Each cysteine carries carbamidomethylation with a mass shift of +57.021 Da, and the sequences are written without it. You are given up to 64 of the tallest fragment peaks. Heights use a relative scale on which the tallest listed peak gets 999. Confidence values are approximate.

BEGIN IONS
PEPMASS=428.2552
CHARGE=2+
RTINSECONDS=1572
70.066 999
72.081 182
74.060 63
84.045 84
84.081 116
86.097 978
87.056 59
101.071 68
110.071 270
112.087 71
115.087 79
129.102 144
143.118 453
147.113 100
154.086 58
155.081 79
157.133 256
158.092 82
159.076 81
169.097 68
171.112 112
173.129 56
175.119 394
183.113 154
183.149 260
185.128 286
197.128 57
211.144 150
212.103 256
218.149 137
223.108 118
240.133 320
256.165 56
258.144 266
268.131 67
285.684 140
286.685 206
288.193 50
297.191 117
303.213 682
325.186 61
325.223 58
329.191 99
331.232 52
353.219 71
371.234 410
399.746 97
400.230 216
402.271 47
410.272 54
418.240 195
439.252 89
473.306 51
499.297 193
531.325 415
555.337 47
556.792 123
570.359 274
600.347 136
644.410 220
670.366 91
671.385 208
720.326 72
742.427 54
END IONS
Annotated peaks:
P immonium	70.066
V immonium	72.081
T immonium	74.060
L/I immonium	86.097
R-NH3 immonium	112.087
a_2	157.133
y_1-NH3	158.092
y_1	175.119
b_2	185.128
b_3	256.165
internal-VAPG	325.186
y_3	329.191
y_4	400.230
y_5	499.297
y_6	600.347
y_7	671.385
y_8	742.427
Sequence: LAATVAPGR - 99%
PTMs: none
Molecular formula: C37H66N12O11
Bond coverage: 7 of 8
Protein match: Malto-oligosyltrehalose trehalohydrolase (RAM_13180, A0A9R0U7Z1)
Taxon: Amycolatopsis mediterranei
Order not fixed by the main ion series: P7-G8

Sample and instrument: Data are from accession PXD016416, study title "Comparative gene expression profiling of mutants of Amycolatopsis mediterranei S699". organism=Amycolatopsis mediterranei S699. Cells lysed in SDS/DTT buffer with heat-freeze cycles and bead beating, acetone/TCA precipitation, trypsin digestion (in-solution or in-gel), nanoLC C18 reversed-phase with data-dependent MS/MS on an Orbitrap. The sample: material: cells. The digesting enzyme was trypsin. Run on Q Exactive.